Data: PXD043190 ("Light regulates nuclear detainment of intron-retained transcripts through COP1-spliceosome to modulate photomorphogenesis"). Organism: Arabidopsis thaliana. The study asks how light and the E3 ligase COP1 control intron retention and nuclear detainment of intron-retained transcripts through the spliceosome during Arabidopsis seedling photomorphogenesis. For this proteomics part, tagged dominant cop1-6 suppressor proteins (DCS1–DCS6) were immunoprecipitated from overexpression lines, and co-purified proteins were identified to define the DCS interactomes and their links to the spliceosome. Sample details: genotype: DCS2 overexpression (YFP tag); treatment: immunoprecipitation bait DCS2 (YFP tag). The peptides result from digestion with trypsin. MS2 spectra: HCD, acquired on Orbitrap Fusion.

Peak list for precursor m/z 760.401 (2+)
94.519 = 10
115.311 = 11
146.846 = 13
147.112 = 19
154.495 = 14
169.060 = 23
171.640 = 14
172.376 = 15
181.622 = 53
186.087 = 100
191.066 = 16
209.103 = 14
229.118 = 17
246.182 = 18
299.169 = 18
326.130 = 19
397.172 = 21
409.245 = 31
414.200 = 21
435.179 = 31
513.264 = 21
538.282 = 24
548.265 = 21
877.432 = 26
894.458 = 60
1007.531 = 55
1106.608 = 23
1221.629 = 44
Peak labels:
  147.11 y1
  246.18 y2
  409.25 y3
  538.28 y4
  894.46 y7
  1007.53 y8
  1106.61 y9
  1221.63 y10
  186.09 b2
  299.17 b3
  414.20 b4
  513.26 b5
  877.43 y7-NH3
  169.06 b2-NH3
  397.17 b4-NH3
  229.12 int LD
Assignment: ANLDVIQEVEYVK (prob. 0.99)
Modified residues: none; Calculated mass: 1518.7930 Da; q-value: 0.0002; Measured neutral mass: 1518.787 Da; Order not shown by the fragments: A1-N2, Q7-V9